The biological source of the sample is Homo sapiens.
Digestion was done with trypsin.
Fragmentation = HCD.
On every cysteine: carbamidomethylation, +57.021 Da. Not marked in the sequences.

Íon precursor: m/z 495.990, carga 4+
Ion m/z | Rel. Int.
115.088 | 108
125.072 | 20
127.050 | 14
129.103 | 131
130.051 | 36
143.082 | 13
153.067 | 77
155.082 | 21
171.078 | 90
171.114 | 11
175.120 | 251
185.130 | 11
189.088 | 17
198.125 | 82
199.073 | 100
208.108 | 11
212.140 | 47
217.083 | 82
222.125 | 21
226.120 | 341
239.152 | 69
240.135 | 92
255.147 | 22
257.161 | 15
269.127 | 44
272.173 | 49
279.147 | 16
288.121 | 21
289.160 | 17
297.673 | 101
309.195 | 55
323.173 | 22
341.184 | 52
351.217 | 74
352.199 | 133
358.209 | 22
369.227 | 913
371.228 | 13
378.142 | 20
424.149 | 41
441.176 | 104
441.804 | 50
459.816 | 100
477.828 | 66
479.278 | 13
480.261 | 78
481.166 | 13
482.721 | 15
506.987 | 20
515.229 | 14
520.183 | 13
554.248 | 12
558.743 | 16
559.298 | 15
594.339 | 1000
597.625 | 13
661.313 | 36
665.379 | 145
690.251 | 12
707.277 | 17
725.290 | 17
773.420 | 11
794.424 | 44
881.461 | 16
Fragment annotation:
y1 +R	175.120
y2 +P	272.173
y3 +P	369.227
y5 +PQ	594.339
y5(2+)	297.673
y6 +A	665.379
y7 +E	794.424
y8 +S	881.461
b2 +QK	257.161
b3 +T	358.209
y2-NH3	255.147
y3-H2O	351.217
y3-NH3	352.199
y4-H2O	479.278
y4-NH3	480.261
y5-NH3(2+)	289.160
b2-H2O	239.152
b2-NH3	240.135
b3-NH3	341.184
internal PG	155.082
internal ST-H2O	171.078
internal ST	189.088
internal PQ-CO	198.125
internal SE-H2O	199.073
internal SE	217.083
internal PQ	226.120
internal PGN	269.127
internal SEA	288.121
internal PQP	323.173
internal PGNGD	441.176
Leading candidate: QKTPGNGDGGSTSEAPQPPR
Chance of being right: 90%
Mods: none
Share of listed intensity explained: 79%
Measured neutral mass: 1979.931 Da